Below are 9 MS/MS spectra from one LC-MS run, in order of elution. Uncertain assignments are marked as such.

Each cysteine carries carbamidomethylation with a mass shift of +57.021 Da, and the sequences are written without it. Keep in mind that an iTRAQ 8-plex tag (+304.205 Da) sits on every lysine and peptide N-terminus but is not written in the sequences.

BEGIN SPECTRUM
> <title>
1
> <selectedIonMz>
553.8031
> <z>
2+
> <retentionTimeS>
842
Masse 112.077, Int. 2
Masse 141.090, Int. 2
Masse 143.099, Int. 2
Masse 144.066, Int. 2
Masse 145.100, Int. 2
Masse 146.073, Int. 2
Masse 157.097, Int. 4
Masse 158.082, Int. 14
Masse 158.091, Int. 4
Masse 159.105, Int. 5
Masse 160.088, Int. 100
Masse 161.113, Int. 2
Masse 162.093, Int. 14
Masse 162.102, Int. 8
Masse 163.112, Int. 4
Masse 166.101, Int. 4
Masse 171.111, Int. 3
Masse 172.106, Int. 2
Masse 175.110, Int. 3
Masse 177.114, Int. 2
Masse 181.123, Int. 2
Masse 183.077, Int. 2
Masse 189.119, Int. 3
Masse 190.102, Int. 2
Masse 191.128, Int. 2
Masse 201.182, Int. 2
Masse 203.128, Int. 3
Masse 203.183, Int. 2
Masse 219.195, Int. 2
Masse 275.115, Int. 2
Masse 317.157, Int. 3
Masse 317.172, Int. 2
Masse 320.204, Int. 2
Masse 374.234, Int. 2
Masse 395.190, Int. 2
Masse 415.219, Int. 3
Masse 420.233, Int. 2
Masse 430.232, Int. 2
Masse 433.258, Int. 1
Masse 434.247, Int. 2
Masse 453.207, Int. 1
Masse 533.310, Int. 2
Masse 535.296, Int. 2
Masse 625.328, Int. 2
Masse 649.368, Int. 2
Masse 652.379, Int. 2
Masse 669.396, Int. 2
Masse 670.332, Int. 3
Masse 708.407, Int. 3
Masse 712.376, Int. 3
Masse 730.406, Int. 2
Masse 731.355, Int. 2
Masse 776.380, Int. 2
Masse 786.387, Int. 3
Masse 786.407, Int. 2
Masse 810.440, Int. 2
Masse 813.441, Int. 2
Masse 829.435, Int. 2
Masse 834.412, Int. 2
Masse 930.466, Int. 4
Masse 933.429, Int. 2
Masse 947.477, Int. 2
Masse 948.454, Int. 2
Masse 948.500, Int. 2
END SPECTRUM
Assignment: not identified
Neutral mass: 1105.592 Da

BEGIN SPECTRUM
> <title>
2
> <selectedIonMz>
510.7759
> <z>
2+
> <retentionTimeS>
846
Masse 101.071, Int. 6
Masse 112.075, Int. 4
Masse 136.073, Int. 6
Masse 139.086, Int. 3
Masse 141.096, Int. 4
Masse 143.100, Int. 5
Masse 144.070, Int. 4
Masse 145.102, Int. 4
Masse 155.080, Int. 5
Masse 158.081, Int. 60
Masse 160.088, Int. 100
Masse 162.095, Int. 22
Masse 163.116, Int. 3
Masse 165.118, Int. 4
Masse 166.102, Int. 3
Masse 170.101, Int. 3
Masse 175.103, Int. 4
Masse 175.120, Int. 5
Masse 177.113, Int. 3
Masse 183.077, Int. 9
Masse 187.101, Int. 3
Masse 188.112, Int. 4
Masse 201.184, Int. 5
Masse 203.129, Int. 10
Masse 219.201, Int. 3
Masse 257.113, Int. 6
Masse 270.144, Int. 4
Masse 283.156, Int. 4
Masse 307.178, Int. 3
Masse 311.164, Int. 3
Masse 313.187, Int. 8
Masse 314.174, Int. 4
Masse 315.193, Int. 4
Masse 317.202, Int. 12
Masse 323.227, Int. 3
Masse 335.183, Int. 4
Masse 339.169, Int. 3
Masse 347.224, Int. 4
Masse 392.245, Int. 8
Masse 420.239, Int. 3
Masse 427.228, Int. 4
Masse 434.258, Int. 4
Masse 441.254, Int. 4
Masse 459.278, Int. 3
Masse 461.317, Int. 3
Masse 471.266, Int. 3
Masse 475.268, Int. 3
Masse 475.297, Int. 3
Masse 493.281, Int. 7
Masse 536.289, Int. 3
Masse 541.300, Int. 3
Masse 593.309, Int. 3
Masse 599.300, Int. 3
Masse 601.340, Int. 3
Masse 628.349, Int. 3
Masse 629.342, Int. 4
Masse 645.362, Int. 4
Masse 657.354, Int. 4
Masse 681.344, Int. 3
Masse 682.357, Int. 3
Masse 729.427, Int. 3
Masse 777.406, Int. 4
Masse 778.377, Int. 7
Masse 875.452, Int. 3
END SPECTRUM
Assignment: no peptide assigned
Neutral mass: 1019.537 Da

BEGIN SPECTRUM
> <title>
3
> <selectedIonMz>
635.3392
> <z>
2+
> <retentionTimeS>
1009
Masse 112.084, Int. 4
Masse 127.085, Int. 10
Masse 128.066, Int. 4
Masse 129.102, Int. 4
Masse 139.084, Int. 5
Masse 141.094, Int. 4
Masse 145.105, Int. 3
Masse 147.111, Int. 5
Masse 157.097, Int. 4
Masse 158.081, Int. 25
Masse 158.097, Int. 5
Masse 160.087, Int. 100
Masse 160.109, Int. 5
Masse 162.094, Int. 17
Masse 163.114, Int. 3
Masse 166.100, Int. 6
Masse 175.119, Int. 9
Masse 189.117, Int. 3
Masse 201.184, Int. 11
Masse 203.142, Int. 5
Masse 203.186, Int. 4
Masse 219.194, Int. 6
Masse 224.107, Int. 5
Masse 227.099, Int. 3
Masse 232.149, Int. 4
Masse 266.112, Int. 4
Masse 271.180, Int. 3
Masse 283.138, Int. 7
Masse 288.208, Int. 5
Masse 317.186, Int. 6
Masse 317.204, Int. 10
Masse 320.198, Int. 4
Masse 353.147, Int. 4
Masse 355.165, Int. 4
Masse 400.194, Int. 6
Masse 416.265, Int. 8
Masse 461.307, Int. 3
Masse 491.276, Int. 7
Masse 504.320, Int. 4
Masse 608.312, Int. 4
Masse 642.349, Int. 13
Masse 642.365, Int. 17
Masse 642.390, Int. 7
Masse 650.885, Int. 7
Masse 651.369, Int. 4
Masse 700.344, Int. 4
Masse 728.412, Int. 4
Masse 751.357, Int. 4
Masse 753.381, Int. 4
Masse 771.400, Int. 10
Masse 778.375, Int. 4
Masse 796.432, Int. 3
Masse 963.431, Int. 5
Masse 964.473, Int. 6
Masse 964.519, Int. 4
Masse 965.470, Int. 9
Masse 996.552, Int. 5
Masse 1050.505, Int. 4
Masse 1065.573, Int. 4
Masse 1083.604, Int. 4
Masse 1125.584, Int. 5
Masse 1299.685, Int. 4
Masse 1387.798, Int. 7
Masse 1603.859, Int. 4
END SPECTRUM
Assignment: unassigned
Neutral mass: 1268.664 Da

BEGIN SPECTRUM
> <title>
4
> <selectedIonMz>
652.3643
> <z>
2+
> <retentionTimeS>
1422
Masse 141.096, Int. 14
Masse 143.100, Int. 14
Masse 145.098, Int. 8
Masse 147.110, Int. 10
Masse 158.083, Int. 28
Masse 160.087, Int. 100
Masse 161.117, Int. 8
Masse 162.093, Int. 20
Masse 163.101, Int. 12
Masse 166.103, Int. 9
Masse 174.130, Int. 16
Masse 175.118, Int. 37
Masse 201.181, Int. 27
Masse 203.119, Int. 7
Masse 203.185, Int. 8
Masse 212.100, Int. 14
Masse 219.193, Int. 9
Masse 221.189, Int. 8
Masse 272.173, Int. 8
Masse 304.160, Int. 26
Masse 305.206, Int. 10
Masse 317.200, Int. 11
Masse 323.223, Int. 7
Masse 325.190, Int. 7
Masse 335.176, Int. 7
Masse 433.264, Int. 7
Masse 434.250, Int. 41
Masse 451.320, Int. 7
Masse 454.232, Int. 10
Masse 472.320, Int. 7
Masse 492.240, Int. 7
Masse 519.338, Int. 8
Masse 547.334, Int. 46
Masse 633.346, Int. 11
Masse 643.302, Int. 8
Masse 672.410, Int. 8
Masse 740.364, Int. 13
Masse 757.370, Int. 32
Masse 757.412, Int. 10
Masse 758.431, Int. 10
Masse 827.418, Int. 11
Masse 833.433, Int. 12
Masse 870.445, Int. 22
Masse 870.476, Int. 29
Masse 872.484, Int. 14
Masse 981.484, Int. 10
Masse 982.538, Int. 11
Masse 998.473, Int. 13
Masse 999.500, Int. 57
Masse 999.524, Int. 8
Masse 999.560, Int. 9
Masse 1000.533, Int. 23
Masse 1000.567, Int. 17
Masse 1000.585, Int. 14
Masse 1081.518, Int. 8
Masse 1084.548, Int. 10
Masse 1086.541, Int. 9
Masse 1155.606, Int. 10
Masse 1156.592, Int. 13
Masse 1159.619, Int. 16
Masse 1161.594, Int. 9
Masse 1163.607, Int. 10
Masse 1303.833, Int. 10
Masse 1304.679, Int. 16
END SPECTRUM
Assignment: ELPNIEER (55%); alternatively another sequence or form (45%)
Neutral mass: 1302.714 Da
Explained peaks: 175.12: y1, 304.16: y2, 757.37: y6, 870.48: y7, 434.25: b1, 547.33: b2, 758.43: b4, 1000.57: b6, 643.30: y5-NH3, 740.36: y6-NH3, 982.54: b6-H2O, 519.34: a2

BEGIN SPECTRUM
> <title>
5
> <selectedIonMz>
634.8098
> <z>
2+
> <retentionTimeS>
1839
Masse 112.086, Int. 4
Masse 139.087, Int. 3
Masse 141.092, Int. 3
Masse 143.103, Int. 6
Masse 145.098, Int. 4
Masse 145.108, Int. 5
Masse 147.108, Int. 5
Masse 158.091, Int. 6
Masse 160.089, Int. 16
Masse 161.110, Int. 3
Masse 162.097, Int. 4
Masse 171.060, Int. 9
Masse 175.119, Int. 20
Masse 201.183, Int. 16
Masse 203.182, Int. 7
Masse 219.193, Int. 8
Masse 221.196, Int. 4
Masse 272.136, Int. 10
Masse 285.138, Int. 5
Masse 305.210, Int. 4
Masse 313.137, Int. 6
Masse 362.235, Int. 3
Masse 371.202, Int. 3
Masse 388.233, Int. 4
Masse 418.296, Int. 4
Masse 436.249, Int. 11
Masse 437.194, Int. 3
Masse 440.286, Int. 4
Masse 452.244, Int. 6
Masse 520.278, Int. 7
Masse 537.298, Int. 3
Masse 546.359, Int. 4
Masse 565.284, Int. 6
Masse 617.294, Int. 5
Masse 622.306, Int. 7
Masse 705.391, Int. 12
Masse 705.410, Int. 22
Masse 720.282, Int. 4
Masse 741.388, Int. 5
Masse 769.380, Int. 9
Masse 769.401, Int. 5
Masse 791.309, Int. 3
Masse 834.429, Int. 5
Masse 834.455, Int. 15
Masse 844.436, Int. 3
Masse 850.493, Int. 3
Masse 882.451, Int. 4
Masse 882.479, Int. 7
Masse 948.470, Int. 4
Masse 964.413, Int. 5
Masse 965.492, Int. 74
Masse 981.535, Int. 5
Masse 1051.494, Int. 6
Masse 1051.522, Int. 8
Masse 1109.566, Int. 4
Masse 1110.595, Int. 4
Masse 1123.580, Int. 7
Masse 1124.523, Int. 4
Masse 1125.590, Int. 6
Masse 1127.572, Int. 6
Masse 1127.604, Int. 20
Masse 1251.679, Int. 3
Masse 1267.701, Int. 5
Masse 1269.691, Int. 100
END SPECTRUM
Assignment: no reliable match
Neutral mass: 1267.605 Da

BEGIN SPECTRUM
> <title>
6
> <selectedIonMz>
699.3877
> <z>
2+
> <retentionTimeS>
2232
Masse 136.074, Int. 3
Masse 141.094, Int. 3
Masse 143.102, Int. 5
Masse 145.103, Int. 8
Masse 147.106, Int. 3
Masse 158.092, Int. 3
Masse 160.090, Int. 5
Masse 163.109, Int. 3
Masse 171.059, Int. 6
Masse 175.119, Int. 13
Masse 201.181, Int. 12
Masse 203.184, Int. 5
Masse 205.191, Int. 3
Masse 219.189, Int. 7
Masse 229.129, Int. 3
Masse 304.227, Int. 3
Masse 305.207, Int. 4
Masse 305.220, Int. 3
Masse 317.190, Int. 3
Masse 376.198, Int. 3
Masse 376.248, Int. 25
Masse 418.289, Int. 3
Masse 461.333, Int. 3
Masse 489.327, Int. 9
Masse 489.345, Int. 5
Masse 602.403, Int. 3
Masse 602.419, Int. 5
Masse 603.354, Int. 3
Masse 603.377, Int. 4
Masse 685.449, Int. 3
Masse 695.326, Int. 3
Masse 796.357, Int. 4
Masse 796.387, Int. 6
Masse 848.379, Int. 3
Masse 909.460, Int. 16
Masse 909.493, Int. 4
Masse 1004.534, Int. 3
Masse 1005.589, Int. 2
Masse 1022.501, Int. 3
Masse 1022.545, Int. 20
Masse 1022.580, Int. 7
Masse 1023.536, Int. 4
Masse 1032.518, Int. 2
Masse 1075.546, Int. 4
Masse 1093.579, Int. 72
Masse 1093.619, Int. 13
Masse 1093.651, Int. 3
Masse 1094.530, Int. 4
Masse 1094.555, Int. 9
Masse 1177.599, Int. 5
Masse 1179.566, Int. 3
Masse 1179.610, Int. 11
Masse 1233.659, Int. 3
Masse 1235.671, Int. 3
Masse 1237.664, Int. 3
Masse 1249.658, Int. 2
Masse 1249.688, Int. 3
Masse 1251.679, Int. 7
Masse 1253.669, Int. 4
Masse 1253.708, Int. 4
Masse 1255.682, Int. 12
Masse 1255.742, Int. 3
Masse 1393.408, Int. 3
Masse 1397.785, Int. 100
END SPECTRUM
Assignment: ALLGYSDQAR (30%); alternatively another sequence or form (70%)
Neutral mass: 1396.761 Da
Explained peaks: 175.12: y1, 796.36: y7, 909.46: y8, 1022.55: y9, 376.25: b1, 489.33: b2, 602.42: b3, 158.09: y1-NH3, 229.13: y2-NH3, 1004.53: y9-H2O, 461.33: a2, 136.07: imm Y

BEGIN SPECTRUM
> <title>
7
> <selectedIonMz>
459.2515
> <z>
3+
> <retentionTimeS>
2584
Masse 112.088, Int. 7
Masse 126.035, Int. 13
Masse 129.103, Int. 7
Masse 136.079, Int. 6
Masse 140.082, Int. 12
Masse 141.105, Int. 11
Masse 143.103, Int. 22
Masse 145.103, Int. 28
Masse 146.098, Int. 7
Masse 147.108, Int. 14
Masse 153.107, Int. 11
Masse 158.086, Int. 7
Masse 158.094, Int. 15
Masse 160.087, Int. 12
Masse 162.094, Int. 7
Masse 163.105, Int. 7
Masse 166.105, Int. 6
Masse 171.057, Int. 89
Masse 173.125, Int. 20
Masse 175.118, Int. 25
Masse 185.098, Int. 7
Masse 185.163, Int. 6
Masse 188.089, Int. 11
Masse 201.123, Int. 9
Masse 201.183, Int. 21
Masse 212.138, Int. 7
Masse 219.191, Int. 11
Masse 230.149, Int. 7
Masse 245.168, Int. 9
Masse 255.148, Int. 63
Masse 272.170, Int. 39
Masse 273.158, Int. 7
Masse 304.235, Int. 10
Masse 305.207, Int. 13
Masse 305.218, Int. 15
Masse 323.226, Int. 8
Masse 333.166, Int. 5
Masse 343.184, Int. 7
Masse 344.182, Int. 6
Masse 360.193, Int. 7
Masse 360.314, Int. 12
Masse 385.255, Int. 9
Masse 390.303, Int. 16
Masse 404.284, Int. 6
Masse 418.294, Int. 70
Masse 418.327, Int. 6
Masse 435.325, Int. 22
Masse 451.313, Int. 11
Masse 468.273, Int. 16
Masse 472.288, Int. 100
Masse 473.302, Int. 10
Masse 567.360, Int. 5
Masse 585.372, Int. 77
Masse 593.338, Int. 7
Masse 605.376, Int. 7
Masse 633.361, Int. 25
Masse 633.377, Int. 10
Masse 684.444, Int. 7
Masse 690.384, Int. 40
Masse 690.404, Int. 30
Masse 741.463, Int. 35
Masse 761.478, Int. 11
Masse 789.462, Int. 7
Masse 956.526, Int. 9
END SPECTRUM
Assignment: no confident match
Neutral mass: 1374.733 Da

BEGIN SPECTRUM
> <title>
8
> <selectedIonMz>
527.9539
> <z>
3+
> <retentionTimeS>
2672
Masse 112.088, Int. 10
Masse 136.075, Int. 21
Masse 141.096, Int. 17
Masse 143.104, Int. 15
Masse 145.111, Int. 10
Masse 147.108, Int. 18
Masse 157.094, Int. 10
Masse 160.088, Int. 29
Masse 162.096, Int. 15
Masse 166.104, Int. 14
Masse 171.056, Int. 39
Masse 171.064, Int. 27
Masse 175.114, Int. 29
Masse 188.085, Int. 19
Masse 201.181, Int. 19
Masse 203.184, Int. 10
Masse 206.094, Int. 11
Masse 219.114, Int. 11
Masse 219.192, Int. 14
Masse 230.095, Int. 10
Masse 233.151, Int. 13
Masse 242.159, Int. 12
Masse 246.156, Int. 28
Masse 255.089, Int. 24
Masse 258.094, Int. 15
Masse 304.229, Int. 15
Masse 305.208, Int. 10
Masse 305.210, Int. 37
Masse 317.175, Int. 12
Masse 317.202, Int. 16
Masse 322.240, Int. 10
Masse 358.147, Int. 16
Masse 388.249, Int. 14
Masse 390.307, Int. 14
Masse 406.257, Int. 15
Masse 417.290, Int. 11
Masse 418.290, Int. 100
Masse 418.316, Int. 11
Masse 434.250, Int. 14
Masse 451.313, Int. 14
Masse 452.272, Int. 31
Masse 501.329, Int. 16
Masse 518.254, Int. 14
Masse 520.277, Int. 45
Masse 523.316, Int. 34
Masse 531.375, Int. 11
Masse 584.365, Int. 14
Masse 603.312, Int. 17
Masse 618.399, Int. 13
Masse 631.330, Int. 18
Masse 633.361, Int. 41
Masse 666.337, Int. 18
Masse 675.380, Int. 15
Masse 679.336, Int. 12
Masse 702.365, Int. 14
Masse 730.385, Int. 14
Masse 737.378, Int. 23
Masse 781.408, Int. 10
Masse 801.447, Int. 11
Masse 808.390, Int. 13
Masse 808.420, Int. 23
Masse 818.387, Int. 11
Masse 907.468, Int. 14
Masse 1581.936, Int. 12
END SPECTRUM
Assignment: no confident match
Neutral mass: 1580.840 Da

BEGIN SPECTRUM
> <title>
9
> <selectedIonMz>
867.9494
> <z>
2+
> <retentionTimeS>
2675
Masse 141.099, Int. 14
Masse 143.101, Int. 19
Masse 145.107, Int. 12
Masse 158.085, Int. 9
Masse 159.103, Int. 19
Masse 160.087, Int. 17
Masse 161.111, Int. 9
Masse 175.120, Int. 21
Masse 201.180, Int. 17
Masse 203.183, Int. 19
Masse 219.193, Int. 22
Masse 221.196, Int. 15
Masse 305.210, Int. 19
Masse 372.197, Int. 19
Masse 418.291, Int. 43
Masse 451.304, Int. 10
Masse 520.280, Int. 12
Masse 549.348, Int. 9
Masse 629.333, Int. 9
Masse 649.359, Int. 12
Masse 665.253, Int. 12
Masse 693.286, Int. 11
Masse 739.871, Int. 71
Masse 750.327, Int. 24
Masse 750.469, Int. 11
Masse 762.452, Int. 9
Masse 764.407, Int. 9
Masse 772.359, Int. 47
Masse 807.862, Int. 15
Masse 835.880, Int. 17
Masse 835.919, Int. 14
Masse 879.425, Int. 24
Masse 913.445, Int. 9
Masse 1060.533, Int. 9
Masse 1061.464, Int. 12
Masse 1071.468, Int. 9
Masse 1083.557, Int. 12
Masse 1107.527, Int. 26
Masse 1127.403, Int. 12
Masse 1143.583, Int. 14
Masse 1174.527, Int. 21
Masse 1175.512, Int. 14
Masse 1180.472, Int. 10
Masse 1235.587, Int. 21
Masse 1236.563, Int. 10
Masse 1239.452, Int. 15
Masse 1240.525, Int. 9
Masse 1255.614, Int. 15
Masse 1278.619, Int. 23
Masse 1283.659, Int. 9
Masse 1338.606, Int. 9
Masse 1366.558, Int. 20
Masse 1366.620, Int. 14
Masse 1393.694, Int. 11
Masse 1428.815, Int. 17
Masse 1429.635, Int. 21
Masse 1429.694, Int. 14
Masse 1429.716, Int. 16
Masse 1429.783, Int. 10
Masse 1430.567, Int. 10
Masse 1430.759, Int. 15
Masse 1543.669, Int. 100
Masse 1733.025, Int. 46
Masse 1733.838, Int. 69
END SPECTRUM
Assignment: unassigned
Neutral mass: 1733.884 Da

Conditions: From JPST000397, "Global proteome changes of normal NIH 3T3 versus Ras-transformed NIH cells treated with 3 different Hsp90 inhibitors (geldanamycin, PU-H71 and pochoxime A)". Sample origin: Mus musculus. Conditions of this sample: material: cultured fibroblast cells; time: 24 h treatment; medium: DMEM with 10% fetal bovine serum; mixed in run: normal NIH-3T3 and Ras-transformed NIH-3T3 cells treated with vehicle (DMSO), geldanamycin, PU-H71 or pochoxime A. Enzyme used for proteolysis: trypsin. Measured on TripleTOF 5600.